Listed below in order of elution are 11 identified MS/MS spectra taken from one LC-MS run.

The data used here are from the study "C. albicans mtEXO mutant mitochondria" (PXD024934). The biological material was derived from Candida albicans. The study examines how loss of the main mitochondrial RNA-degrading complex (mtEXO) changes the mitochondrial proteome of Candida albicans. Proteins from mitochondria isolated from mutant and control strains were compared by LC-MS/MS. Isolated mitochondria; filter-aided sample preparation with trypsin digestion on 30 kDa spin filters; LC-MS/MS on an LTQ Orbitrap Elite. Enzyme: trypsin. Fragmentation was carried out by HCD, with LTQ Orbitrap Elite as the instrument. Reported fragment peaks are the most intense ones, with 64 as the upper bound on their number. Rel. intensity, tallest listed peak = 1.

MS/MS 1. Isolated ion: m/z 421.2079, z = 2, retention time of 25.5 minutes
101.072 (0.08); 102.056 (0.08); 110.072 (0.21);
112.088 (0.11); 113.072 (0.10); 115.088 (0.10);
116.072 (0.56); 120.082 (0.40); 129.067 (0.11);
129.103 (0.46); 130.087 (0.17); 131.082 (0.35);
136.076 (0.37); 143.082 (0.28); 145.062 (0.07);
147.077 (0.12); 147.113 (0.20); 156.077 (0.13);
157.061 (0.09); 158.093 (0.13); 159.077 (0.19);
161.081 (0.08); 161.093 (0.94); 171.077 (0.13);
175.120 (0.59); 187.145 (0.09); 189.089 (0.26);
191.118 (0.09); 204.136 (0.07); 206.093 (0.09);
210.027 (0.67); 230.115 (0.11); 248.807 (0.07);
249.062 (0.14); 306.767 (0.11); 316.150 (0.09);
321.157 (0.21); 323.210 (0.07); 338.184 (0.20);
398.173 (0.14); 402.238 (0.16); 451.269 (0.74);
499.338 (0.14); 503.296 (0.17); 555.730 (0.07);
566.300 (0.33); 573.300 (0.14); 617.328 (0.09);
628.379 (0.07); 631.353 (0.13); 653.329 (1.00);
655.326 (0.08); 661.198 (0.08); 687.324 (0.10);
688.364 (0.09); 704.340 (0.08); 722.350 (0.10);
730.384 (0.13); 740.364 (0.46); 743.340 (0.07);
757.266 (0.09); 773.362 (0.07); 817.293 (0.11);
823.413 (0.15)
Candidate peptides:
#1 TSSDIYR (secure, 99%)
Mods: none | Bond coverage: 6 of 6
Peaks accounted for: 112.088 is immonium R-17, 136.076 is immonium Y, 158.093 is y1-17, 161.093 is a2, 171.077 is b2-18, 175.120 is y1, 189.089 is b2, 316.150 is internal SDI, 321.157 is y2-17, 338.184 is y2, 451.269 is y3, 566.300 is y4, 653.329 is y5, 722.350 is y6-18, 740.364 is y6

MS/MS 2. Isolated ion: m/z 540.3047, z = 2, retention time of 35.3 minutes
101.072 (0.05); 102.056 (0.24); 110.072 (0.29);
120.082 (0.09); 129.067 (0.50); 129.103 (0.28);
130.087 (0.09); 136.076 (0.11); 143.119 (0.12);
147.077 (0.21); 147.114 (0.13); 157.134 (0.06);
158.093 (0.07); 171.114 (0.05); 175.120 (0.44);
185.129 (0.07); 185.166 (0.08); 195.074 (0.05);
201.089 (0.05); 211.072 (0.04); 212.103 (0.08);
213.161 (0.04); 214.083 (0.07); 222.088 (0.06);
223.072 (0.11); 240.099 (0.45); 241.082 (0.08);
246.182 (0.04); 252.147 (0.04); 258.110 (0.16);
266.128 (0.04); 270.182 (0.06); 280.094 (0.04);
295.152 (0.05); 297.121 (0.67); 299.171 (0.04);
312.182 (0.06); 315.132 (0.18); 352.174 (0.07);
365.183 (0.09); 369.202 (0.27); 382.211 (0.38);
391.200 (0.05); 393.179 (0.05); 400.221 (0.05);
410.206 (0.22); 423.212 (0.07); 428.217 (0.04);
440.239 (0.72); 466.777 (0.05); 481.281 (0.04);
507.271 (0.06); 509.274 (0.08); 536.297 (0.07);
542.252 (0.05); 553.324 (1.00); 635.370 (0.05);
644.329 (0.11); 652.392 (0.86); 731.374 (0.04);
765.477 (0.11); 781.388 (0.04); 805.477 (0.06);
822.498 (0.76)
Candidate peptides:
#1 EQGLVIAGHR (secure, 99%)
Mods: none | Bond coverage: 8 of 9
Peaks accounted for: 101.072 is immonium Q, 102.056 is a1, 110.072 is immonium H, 129.067 is internal AG, 143.119 is internal GL-28, 157.134 is internal IA-28, 158.093 is y1-17, 171.114 is internal GL, 175.120 is y1, 185.129 is internal IA, 185.166 is internal LV-28, 213.161 is internal LV, 240.099 is b2-18, 241.082 is b2-17, 258.110 is b2, 266.128 is internal AGH, 270.182 is internal GLV, 295.152 is y2-17, 297.121 is b3-18, 299.171 is internal QGL, 312.182 is y2, 315.132 is b3, 352.174 is y3-17, 369.202 is y3, 400.221 is a4, 410.206 is b4-18, 423.212 is y4-17, 428.217 is b4, 440.239 is y4, 509.274 is b5-18, 536.297 is y5-17, 553.324 is y5, 635.370 is y6-17, 652.392 is y6, 765.477 is y7, 805.477 is y8-17, 822.498 is y8

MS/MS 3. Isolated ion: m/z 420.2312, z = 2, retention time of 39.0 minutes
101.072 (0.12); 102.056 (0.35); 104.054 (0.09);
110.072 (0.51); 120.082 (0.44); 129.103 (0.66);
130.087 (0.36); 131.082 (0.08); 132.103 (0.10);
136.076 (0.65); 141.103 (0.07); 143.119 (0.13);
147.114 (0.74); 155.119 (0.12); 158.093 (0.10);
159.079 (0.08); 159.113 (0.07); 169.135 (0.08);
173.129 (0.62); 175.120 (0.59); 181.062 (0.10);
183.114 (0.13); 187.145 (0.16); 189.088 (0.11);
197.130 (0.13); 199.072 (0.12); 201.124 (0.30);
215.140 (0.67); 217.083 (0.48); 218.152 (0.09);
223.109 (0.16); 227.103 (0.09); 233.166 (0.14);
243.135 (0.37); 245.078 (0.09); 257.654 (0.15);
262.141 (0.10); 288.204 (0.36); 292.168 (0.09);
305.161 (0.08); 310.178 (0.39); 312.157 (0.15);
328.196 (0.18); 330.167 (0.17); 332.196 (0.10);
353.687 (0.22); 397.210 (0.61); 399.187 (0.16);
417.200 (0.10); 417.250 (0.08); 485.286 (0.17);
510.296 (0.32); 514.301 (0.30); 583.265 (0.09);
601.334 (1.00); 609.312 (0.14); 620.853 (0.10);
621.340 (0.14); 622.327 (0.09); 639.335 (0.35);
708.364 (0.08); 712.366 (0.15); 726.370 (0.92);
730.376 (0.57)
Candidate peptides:
#1 LSEISYK (secure, 99%)
Mods: none | Bond coverage: 6 of 6
Peaks accounted for: 102.056 is immonium E, 129.103 is y1-18, 130.087 is y1-17, 136.076 is immonium Y, 147.114 is y1, 173.129 is a2, 183.114 is b2-18, 201.124 is b2, 292.168 is y2-18, 310.178 is y2, 312.157 is b3-18, 330.167 is b3, 397.210 is y3, 417.200 is internal SEIS, 510.296 is y4, 639.335 is y5, 708.364 is y6-18, 726.370 is y6

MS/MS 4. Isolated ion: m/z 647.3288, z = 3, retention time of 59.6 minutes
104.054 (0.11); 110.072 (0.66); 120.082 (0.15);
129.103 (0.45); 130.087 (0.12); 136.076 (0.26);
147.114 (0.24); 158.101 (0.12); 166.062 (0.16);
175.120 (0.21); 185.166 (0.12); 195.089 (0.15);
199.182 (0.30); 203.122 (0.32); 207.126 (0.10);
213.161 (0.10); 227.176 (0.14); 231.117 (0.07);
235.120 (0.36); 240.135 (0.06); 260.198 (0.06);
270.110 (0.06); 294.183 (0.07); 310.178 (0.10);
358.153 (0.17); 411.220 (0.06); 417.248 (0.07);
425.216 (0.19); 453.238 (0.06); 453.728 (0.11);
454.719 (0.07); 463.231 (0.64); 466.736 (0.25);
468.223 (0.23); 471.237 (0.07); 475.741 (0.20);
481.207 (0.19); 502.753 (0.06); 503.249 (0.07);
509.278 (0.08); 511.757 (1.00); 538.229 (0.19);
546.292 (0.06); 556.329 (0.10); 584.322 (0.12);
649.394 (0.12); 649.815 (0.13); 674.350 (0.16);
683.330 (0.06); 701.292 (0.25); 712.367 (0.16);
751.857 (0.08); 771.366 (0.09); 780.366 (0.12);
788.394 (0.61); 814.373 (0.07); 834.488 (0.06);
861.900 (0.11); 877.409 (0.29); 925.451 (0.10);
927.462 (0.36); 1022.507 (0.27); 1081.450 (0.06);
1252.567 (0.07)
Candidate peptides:
#1 SREPLEHTIPGDFANEK (probable, 90%)
Mods: none | Bond coverage: 5 of 16
Peaks accounted for: 110.072 is immonium H, 120.082 is immonium F, 129.103 is y1-18, 130.087 is y1-17, 147.114 is y1, 270.110 is internal PGD, 425.216 is b7^2+, 466.736 is b8-18^2+, 475.741 is b8^2+, 712.367 is b6, 877.409 is y8

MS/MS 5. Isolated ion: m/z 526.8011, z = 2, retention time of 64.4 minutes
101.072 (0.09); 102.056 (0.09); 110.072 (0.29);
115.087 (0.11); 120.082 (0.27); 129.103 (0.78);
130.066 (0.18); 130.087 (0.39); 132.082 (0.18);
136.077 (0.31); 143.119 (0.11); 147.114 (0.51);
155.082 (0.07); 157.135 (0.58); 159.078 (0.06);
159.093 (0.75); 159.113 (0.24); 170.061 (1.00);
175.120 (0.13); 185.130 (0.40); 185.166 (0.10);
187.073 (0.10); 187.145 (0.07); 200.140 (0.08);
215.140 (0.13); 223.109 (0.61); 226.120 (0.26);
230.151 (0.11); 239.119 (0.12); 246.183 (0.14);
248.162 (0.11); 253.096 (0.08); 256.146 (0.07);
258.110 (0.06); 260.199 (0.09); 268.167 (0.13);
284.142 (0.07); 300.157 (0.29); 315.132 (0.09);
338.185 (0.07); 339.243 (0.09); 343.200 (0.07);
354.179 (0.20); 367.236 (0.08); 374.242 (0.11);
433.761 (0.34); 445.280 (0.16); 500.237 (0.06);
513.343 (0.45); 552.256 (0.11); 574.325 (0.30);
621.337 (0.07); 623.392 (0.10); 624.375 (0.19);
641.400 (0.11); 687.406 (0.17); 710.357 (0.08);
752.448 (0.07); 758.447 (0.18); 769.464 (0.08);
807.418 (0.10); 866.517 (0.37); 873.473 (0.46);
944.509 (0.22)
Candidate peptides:
#1 WPQQPGLVK (secure, 99%)
Mods: none | Bond coverage: 6 of 8
Peaks accounted for: 101.072 is immonium Q, 129.103 is y1-18, 130.087 is y1-17, 147.114 is y1, 159.093 is immonium W, 246.183 is y2, 256.146 is a2, 268.167 is internal PGL, 284.142 is b2, 354.179 is internal PQQ, 367.236 is internal PGLV, 433.761 is y8^2+, 513.343 is y5, 621.337 is internal PQQPGL, 624.375 is y6-17, 641.400 is y6, 769.464 is y7, 807.418 is b7, 866.517 is y8

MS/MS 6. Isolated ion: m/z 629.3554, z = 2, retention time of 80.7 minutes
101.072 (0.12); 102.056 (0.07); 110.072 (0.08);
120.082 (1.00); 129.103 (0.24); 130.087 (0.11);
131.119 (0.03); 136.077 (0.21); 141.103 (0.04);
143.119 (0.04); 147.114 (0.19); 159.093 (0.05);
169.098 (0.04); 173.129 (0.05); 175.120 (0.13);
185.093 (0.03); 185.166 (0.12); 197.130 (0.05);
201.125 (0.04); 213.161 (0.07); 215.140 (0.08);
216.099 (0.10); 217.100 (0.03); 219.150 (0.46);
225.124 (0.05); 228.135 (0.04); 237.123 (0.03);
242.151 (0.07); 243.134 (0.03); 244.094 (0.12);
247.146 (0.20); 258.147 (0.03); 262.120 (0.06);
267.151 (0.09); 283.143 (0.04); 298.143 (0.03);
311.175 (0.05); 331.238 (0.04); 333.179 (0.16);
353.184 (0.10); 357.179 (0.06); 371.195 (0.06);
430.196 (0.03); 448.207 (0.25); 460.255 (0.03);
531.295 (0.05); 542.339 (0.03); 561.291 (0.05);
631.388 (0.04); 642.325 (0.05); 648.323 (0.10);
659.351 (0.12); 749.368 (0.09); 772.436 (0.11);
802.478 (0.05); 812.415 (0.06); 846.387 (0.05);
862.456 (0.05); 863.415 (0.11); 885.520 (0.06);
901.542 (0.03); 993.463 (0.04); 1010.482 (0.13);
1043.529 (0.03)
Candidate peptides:
#1 NELVDKIDALK (probable, 90%)
Mods: none | Bond coverage: 5 of 10
Peaks accounted for: 102.056 is immonium E, 129.103 is y1-18, 130.087 is y1-17, 147.114 is y1, 216.099 is a2, 217.100 is a2 M+1, 244.094 is b2, 331.238 is y3, 357.179 is b3, 802.478 is y7, 901.542 is y8

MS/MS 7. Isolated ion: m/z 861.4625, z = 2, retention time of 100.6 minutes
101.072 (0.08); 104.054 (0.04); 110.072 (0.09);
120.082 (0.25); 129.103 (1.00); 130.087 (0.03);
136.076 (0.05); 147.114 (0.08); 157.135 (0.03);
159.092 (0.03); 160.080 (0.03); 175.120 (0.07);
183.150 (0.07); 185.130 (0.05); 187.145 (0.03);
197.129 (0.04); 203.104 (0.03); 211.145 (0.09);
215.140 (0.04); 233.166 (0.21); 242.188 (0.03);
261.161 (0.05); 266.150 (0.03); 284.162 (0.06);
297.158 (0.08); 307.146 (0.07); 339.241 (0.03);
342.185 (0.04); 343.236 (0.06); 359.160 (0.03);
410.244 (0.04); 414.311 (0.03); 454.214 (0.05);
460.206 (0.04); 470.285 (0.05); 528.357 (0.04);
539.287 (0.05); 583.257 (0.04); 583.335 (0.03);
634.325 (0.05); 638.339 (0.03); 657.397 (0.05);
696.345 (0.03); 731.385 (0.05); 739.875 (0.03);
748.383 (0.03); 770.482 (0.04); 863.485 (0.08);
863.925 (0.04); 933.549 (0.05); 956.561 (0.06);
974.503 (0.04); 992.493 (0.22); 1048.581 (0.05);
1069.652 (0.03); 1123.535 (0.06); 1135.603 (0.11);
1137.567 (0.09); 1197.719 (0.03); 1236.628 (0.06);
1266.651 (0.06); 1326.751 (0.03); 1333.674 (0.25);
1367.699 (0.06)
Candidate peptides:
#1 FIKPIMPAQIEFC[+57.0215]K (secure, 99%)
Mods: carbamidomethylation on C13 | Bond coverage: 10 of 13
Peaks accounted for: 101.072 is immonium Q, 104.054 is immonium M, 120.082 is immonium F, 129.103 is y1-18, 130.087 is y1-17, 147.114 is y1, 233.166 is a2, 261.161 is b2, 297.158 is internal PAQ, 307.146 is y2, 339.241 is internal IKP, 342.185 is internal PIM, 410.244 is internal PAQI, 454.214 is y3, 470.285 is internal KPIM, 539.287 is internal PAQIE, 583.257 is y4, 638.339 is internal PIMPAQ, 696.345 is y5, 731.385 is y12^2+, 992.493 is y8, 1123.535 is y9, 1236.628 is y10, 1333.674 is y11

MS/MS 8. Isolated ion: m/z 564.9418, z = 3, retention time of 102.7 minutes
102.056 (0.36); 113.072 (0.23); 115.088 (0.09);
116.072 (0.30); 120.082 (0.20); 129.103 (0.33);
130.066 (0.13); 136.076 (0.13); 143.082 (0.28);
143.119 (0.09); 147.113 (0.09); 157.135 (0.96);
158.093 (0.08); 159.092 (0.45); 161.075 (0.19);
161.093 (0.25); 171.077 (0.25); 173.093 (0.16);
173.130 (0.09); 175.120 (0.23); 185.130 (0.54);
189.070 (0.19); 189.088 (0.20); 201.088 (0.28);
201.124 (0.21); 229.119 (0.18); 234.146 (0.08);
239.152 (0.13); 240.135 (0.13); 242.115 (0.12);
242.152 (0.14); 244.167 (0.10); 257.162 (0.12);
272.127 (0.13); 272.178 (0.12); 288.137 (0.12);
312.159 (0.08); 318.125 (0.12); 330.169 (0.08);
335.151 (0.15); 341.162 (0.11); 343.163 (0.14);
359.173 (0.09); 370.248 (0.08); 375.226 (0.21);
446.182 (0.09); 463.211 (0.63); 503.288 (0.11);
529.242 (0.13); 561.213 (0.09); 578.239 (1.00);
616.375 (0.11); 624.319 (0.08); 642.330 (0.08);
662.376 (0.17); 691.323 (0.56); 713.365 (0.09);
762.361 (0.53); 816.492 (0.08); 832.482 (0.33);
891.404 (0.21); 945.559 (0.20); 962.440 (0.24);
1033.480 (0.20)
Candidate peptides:
#1 STATWLAAEAIDQC[+57.0215]R (secure, 99%)
Mods: carbamidomethylation on C14 | Bond coverage: 10 of 14
Peaks accounted for: 102.056 is immonium E, 115.088 is internal AA-28, 143.082 is internal AA, 157.135 is internal LA-28, 158.093 is y1-17, 159.092 is immonium W, 161.093 is a2, 171.077 is b2-18, 173.093 is internal TA, 175.120 is y1, 185.130 is internal LA, 189.088 is b2, 201.088 is internal AE, 201.124 is internal ID-28, 229.119 is internal ID, 242.115 is b3-18, 272.127 is internal AAE, 288.137 is internal TW, 318.125 is y2-17, 335.151 is y2, 341.162 is internal ATW-18, 343.163 is b4-18, 359.173 is internal ATW, 446.182 is y3-17, 463.211 is y3, 529.242 is b5-18, 561.213 is y4-17, 578.239 is y4, 642.330 is b6-18, 691.323 is y5, 713.365 is b7-18, 762.361 is y6, 891.404 is y7, 962.440 is y8, 1033.480 is y9

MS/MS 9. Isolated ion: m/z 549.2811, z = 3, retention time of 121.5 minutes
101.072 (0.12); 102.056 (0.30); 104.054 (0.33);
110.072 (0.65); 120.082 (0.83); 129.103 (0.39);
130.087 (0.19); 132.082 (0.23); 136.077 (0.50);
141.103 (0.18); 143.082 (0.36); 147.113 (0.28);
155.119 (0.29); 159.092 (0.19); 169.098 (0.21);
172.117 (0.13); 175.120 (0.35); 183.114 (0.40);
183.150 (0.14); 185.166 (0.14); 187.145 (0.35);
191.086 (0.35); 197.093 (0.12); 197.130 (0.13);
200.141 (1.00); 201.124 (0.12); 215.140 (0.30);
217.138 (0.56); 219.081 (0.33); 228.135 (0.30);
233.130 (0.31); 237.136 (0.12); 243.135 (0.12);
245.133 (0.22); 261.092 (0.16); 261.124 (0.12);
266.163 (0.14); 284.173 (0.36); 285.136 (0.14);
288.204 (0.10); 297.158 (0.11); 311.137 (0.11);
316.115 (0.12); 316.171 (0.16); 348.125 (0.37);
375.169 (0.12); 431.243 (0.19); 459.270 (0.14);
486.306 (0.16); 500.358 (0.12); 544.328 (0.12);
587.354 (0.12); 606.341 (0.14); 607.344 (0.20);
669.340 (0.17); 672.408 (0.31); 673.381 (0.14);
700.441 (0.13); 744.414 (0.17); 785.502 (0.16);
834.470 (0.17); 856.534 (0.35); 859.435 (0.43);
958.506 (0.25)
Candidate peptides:
#1 NLSMELVDAELFHK (secure, 99%)
Mods: none | Bond coverage: 8 of 13
Peaks accounted for: 102.056 is immonium E, 104.054 is immonium M, 110.072 is immonium H, 120.082 is immonium F, 129.103 is y1-18, 130.087 is y1-17, 147.113 is y1, 200.141 is a2, 228.135 is b2, 266.163 is y2-18, 284.173 is y2, 297.158 is b3-18, 316.115 is internal DAE, 348.125 is internal SME, 431.243 is y3, 544.328 is y4, 744.414 is y6, 859.435 is y7, 958.506 is y8

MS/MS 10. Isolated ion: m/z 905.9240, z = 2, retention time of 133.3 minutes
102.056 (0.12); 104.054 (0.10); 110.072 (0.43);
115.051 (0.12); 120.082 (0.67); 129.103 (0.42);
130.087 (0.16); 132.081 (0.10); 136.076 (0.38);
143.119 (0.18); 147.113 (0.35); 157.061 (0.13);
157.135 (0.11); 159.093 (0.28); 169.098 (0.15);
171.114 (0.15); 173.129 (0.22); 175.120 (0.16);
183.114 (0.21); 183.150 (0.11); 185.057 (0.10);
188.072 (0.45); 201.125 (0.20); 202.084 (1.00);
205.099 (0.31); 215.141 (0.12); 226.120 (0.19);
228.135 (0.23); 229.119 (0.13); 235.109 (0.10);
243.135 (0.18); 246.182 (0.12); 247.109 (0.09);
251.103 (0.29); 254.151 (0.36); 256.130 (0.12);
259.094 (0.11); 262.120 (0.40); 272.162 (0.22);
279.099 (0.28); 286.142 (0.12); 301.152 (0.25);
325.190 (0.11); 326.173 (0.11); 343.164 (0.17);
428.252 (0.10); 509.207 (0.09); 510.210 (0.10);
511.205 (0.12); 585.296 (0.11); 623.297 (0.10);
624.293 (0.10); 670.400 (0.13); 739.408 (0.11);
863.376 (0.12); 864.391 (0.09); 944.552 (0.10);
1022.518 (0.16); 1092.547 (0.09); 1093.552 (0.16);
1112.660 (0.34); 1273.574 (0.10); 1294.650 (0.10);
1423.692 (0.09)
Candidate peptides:
#1 SNVEEIYLHTESFGW (probable, 90%)
Mods: none | Bond coverage: 5 of 14
Peaks accounted for: 102.056 is immonium E, 110.072 is immonium H, 120.082 is immonium F, 136.076 is immonium Y, 159.093 is immonium W, 185.057 is b2-17, 202.084 is b2, 205.099 is y1, 262.120 is y2, 301.152 is b3, 343.164 is internal NVE, 863.376 is y7

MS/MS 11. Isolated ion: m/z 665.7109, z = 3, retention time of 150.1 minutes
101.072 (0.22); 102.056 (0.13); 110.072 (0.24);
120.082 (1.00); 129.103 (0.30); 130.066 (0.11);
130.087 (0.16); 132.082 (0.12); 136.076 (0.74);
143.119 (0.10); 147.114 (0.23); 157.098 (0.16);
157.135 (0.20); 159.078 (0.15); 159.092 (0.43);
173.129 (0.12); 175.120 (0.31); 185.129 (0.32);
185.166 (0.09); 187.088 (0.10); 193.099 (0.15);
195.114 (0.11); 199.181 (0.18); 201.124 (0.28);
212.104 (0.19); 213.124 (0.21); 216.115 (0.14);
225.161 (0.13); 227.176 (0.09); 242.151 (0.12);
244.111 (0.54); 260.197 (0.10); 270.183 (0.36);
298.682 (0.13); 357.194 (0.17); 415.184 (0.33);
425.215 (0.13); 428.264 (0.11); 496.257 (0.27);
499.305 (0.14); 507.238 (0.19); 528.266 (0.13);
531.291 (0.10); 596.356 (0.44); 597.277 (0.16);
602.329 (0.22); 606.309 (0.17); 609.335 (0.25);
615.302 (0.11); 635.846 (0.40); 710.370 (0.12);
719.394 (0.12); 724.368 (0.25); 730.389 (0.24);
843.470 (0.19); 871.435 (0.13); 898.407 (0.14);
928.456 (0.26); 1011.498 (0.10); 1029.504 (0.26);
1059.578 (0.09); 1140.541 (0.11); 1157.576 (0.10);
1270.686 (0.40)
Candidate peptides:
#1 VGLLGWVPNSDTFHVLIK (probable, 90%)
Mods: none | Bond coverage: 5 of 17
Peaks accounted for: 110.072 is immonium H, 120.082 is immonium F, 129.103 is a2, 130.087 is y1-17, 147.114 is y1, 157.098 is b2, 159.092 is immonium W, 260.197 is y2, 270.183 is b3, 357.194 is internal LGW, 635.846 is y11^2+, 1270.686 is y11
Probable second peptide in the scan: FTTEAEVDYVIQAINER (3+, m/z 666.67): 175.120 is y1, 531.291 is y4, 602.329 is y5, 730.389 is y6, 843.470 is y7